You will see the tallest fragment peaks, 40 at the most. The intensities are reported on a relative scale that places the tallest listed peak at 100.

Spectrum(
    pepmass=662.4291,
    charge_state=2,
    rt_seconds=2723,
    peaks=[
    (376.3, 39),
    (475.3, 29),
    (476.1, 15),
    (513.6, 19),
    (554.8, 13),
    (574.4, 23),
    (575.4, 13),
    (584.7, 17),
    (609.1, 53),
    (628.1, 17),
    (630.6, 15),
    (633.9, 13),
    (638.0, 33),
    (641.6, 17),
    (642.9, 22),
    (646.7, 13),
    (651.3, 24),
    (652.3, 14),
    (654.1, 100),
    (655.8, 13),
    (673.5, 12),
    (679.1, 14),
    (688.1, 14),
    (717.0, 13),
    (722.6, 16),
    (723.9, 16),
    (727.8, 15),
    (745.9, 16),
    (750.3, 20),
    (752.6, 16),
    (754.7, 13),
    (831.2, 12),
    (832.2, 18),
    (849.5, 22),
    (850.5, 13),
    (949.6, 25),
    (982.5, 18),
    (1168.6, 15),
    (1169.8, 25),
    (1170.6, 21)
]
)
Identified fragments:
  376.3 y1
  475.3 y2
  574.4 y3
  673.5 y4
  651.3 b4
  750.3 b5
  849.5 b6
Possible identities: {"(+229.16)-LNGHVVVK(+229.16)": "95%"}
Formula: C55[13C]8H108N14[15N]2O14
Monoisotopic mass: 1322.8440 Da
Explained intensity: 20%
Bonds covered: 4 of 7
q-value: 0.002
From protein: Malectin (MLEC, Q14165)
Protein's organism: Homo sapiens
Precursor neutral mass: 1322.844 Da
Order not shown by the fragments: L1-H4

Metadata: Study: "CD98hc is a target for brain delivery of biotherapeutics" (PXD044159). The analysed material came from Homo sapiens. Peptides were generated by digestion with trypsin. Peptides were fragmented with CID and the spectra were recorded on Orbitrap Fusion. Expect fragment mass errors of up to 0.5 m/z.